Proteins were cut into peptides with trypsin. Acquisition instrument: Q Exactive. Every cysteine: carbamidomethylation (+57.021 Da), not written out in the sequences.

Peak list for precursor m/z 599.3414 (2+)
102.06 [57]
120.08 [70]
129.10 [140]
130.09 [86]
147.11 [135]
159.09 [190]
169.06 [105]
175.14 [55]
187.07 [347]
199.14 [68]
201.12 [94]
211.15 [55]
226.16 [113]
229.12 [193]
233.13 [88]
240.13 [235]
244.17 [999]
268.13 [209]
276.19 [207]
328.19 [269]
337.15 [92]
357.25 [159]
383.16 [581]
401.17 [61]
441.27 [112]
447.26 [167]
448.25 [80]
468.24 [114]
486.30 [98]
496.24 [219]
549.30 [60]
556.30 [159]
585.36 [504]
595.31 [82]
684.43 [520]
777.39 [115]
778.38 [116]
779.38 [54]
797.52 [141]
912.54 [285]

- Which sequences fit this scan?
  {"EGVDLVVEIPK": "99%"}

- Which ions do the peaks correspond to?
  244.17 -> y2, 383.16 -> b4-H2O, 684.43 -> y6, 585.36 -> y5, 187.07 -> b2, 912.54 -> y8, 328.19 -> int. VDL, 496.24 -> b5-H2O, 268.13 -> b3-H2O, 229.12 -> int. DL, 357.25 -> y3, 797.52 -> y7, 129.10 -> y1-H2O, 147.11 -> y1, 226.16 -> y2-H2O, 441.27 -> int. LVVE, 169.06 -> b2-H2O, 201.12 -> int. DL-CO, 130.09 -> y1-NH3, 595.31 -> b6-H2O, 199.14 -> int. VV, 401.17 -> b4, 102.06 -> a1, 211.15 -> int. IP

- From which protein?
  2Fe-2S ferredoxin (fdx, A0AAW9D1S5, Burkholderia thailandensis), residues 93 to 103.

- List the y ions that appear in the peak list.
  y1, y2, y3, y5, y6, y7 and y8.

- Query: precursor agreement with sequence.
  The mass error is +2.5 ppm, as the calculated m/z is 599.3399.